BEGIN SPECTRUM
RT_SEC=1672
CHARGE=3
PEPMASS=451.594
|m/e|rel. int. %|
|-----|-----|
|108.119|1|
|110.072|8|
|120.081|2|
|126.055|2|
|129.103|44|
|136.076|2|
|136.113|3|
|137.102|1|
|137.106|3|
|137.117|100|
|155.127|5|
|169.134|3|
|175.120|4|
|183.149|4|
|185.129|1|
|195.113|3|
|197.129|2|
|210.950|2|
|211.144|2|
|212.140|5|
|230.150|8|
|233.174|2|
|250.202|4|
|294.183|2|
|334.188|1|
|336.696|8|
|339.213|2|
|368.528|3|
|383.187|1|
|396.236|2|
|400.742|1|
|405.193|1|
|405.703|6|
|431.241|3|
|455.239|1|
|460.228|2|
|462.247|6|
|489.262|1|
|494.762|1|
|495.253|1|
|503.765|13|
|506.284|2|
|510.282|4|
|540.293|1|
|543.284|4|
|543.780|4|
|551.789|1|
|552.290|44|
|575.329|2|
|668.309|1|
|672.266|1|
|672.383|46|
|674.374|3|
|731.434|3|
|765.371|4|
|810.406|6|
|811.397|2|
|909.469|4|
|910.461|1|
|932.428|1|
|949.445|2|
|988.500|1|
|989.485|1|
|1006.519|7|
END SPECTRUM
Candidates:
- LK(+8.01)PPVHYNGPSK(+8.01)	99%
Modified residues: a heavy SILAC label on K2 and a heavy SILAC label on K12
Formula: C50[13C]12H97N13[15N]4O16
Calculated monoisotopic mass: 1351.7583 Da
Intensity explained: 56%
Organism: Homo sapiens
Observed mass: 1351.760 Da
Identified fragments:
110.072,immonium H
136.076,immonium Y
137.117,y1-H2O
155.127,y1
233.174,b2-NH3
250.202,b2
294.183,internal PPV
334.188,internal PVH
339.213,y3
368.528,y10+++
396.236,y4
405.703,y7++
431.241,internal PPVH
455.239,y8++
494.762,y9-H2O++
495.253,y9-NH3++
503.765,y9++
510.282,y5
543.284,y10-H2O++
543.780,y10-NH3++
552.290,y10++
810.406,y7
909.469,y8
1006.519,y9

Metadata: The sample was prepared from Homo sapiens. Quantitative proteomic characterization of stomach (gastric) cancer cell lines using a SILAC-labelled reference proteome as an internal standard. Several gastric cancer cell lines (SNU-1, SNU-5, SNU-16, MKN-45, MKN-74) were analysed with replicates and peptide fractionation. Gastric cancer cell lysates mixed with a heavy SILAC-labelled reference proteome, digested, peptides fractionated, and fractions analysed by LC-MS/MS on a Q Exactive. Recorded for this sample: strain: SNU-1; material: cells; health: stomach cancer; fraction: fraction 7. Proteins were proteolysed with trypsin. Run on Q Exactive, fragmented with HCD.